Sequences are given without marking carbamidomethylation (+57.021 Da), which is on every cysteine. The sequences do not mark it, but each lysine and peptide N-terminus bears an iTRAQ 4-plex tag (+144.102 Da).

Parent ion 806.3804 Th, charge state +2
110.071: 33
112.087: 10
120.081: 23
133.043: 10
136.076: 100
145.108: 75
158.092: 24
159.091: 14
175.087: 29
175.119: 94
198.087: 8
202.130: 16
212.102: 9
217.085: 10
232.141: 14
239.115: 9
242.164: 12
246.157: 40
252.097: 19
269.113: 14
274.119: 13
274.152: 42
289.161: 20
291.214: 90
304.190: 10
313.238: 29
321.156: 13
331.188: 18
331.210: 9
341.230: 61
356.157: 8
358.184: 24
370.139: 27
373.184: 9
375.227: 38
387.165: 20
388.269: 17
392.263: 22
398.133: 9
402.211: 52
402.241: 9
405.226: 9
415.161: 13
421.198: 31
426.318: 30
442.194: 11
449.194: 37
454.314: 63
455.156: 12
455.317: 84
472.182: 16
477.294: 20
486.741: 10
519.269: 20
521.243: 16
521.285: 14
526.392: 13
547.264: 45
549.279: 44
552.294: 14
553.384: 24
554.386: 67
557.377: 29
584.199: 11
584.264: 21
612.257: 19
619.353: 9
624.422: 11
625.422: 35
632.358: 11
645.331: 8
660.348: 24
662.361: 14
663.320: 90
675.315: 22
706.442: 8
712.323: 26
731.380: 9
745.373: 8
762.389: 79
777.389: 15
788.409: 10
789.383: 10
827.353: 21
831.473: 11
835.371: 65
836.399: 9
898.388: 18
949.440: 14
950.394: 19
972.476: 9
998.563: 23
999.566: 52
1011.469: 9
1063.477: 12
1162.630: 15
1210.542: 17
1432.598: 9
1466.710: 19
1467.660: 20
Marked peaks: 175.119 is y1, 663.320 is y5, 145.108 is tag ion, 835.371 is y7, 402.211 is b2, 549.279 is b3, 274.152 is b1, 246.157 is a1, 158.092 is y1-17, 120.081 is immonium F, 289.161 is y2, 950.394 is y8, 1210.542 is y10, 777.389 is b5, 949.440 is b7, 662.361 is b4, 521.285 is a3, 159.091 is immonium W, 1063.477 is y9, 112.087 is immonium R-17, 373.184 is y3-17, 645.331 is b4-17
Suggested sequence: EQFLDGDAW[Oxidation]TNR
Estimated confidence: moderate, 75%
Alternatives: something else, very weak, 25%
Precursor neutral mass: 1610.746 Da

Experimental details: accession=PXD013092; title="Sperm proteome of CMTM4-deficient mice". Taxonomy: Mus musculus. The sample: material: sperm; itraq mix: Cmtm4 knockout and wild type. Digestion protease: trypsin. Spectra were acquired on Q Exactive.